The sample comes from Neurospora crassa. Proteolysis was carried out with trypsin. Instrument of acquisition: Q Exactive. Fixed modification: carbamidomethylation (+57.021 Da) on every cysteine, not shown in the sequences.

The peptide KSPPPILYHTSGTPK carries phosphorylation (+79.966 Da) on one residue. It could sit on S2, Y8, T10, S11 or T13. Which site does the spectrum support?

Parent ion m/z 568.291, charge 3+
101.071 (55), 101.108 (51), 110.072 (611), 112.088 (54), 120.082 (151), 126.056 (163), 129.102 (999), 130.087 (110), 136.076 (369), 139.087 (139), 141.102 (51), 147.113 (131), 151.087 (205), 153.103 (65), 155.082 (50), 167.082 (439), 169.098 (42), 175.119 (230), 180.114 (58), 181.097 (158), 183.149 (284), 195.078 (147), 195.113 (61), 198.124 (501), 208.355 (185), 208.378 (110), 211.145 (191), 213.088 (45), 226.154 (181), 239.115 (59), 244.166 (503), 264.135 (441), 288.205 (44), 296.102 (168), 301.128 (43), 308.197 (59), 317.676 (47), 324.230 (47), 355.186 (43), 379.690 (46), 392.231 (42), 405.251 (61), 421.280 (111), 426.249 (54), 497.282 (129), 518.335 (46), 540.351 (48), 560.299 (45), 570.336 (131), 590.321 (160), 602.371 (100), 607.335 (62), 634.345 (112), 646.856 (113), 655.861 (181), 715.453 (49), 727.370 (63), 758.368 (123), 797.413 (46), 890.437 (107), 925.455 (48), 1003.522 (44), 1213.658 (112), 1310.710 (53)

Take b_2 at 296.102, y_12^2+ at 655.861 and y_11 at 1213.658: this evidence fits S2 and not Y8. The evidence from b_2 at 296.102, y_6 at 590.321 and y_12^2+ at 655.861 fits S2 and not T10. ion(s): b_2 at 296.102, y_6 at 590.321 and y_12^2+ at 655.861 | fits: S2 | does not fit: S11. The modification is placed on S2, which gives KS[Phospho]PPPILYHTSGTPK.

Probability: 0.98
Annotation:
* 129.102 = y_1-H2O
* 110.072 = imm(H)
* 244.166 = y_2
* 198.124 = b_2-H3PO4
* 136.076 = imm(Y)
* 226.154 = y_2-H2O
* 655.861 = y_12^2+
* 296.102 = b_2
* 590.321 = y_6
* 147.113 = y_1
* 646.856 = y_12-H2O^2+
* 1213.658 = y_11
* 421.280 = int PPIL
* 130.087 = y_1-NH3
* 890.437 = y_8
* 602.371 = b_6-H3PO4
* 727.370 = y_7
* 607.335 = y_11^2+
* 405.251 = int PPPI
* 308.197 = int PPI
* 1310.710 = y_12
* 101.108 = a_1
* 715.453 = b_7-H3PO4
* 324.230 = int PIL
* 518.335 = int PPPIL
* 1003.522 = y_9
* 355.186 = y_7-H2O^2+
* 392.231 = b_4-H3PO4